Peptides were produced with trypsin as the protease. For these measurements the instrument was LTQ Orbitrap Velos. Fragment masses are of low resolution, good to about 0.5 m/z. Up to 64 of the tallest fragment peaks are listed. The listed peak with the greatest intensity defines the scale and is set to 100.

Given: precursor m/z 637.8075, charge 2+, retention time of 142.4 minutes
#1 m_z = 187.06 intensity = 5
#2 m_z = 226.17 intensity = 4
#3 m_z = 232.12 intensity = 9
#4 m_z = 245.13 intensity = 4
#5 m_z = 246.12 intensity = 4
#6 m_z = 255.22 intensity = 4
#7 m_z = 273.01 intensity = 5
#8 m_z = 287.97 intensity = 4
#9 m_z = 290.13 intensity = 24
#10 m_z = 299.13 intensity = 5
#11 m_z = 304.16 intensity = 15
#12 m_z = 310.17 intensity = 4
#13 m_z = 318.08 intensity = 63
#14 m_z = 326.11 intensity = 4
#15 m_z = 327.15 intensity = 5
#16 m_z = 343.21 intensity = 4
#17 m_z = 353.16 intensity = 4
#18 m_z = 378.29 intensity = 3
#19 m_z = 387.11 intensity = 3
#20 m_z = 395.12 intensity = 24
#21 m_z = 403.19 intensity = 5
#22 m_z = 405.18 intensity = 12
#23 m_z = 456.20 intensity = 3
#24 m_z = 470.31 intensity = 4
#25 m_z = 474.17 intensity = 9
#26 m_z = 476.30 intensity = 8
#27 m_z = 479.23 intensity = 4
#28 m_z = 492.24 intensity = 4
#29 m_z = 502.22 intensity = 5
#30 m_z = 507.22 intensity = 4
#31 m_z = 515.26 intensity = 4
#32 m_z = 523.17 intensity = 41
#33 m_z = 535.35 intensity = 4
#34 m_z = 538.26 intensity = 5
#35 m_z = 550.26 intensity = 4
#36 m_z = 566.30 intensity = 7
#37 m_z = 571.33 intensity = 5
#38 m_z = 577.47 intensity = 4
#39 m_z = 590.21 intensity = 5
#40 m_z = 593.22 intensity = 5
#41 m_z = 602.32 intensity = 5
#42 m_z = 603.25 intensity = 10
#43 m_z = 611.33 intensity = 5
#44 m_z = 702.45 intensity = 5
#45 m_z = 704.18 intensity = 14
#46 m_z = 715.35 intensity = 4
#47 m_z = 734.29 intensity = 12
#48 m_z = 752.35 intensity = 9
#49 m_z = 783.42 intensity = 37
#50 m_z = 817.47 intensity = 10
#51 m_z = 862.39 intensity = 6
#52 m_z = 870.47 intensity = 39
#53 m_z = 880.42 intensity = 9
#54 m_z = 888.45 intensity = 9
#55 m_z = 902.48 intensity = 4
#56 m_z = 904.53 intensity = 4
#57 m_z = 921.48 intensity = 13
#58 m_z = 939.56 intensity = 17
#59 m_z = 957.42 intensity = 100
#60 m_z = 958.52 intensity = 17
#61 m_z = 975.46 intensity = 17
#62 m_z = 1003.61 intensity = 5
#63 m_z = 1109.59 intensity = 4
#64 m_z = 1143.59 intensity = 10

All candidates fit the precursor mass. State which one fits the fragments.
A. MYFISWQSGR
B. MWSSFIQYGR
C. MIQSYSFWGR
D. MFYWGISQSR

Result: B, MWSSFIQYGR.

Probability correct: 0.99
Ions assigned: 232.12 (y2), 290.13 (a2), 318.08 (b2), 387.11 (b3-H2O), 395.12 (y3), 405.18 (b3), 474.17 (b4-H2O), 479.23 (y8++), 492.24 (b4), 523.17 (y4), 734.29 (b6-H2O), 752.35 (b6), 783.42 (y6), 862.39 (b7-H2O), 870.47 (y7), 880.42 (b7), 939.56 (y8-H2O), 957.42 (y8), 958.52 (y8 isotope), 1143.59 (y9)